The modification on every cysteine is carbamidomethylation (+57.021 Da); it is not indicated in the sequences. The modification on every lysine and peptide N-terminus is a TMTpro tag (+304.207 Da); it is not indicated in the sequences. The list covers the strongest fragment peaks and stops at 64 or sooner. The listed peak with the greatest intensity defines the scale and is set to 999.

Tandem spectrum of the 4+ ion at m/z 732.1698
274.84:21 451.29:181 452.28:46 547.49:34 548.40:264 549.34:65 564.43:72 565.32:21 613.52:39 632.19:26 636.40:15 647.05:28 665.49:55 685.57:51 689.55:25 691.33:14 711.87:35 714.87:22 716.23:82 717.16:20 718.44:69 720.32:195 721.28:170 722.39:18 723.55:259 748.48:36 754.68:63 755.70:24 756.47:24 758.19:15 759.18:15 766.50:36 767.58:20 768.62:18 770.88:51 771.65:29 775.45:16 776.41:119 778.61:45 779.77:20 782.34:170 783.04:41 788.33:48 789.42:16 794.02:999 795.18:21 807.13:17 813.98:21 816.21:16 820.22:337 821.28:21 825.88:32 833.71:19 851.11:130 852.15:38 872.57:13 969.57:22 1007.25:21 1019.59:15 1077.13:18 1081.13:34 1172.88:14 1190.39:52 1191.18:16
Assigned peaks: 451.29 y1+; 564.43 y2+; 665.49 y3+; 766.50 y4+; 613.52 y8++; 851.11 b9++; 1007.25 b12++; 547.49 y2-NH3+; 748.48 y4-H2O+; 452.28 y1+ isotope; 565.32 y2+ isotope; 767.58 y4+ isotope
Sequence: EVIAIKDYCPTNFTTLK - very likely, 90%
Elemental formula: C115[13C]21H220N24[15N]6O37S
Share of listed intensity explained: 15%
Protein's organism: Homo sapiens
Residues whose order the peaks leave open: E1-C9, P10-N12

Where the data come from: Biological source: Homo sapiens. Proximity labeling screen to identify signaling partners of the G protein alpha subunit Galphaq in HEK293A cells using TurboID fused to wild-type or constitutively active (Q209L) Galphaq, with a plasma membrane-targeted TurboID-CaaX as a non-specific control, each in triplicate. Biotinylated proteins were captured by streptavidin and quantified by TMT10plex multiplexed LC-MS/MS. Conditions of this sample: strain: HEK293A; material: cells; extract: streptavidin pulldown of biotinylated proteins; multiplexed conditions: Galphaq(Q209L)-TurboID, Galphaq(wild type)-TurboID, TurboID-CaaX control. The digestion used trypsin. Data were collected with CID fragmentation on Orbitrap Fusion. Fragment masses are of low resolution, good to about 0.5 m/z.